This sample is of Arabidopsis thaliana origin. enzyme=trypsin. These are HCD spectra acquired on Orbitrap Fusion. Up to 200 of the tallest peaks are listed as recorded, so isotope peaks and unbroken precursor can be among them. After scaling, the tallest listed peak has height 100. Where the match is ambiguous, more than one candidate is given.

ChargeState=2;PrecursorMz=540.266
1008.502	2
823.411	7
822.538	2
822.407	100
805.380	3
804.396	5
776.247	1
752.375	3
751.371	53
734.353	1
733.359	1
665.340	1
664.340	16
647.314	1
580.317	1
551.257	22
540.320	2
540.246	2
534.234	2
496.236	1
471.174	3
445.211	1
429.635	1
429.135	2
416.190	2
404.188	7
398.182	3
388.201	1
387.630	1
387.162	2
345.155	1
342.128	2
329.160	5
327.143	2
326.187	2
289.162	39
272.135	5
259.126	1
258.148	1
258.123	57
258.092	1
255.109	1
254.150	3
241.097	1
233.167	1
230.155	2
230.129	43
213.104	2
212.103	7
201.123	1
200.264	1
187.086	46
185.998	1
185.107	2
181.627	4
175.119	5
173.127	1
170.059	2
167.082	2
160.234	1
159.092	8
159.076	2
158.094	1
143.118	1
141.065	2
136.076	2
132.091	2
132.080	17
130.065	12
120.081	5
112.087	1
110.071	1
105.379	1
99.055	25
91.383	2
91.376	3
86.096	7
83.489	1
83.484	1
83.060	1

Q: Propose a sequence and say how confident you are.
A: AWASLFDNR (confident, 99%)

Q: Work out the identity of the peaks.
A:
86.096 → immonium L/I
112.087 → immonium R-NH3
120.081 → immonium F
141.065 → internal-AS-H2O
158.094 → y1-NH3
159.076 → internal-AS
159.092 → immonium W
173.127 → internal-SL-CO
175.119 → y1
201.123 → internal-SL
230.129 → a2
258.123 → b2
259.126 → b2 isotope
272.135 → y2-NH3
289.162 → y2
327.143 → internal-WAS-H2O
329.160 → b3
345.155 → internal-WAS
387.162 → y3-NH3
398.182 → b4-H2O
404.188 → y3
416.190 → b4
496.236 → y8-NH3++
534.234 → y4-NH3
551.257 → y4
647.314 → y5-NH3
664.340 → y5
665.340 → y5 isotope
733.359 → y6-H2O
734.353 → y6-NH3
751.371 → y6
752.375 → y6 isotope
804.396 → y7-H2O
805.380 → y7-NH3
822.407 → y7
823.411 → y7 isotope

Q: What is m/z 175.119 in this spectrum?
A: m/z 175.119 corresponds to y1, i.e. the last residue (R), charge 1+.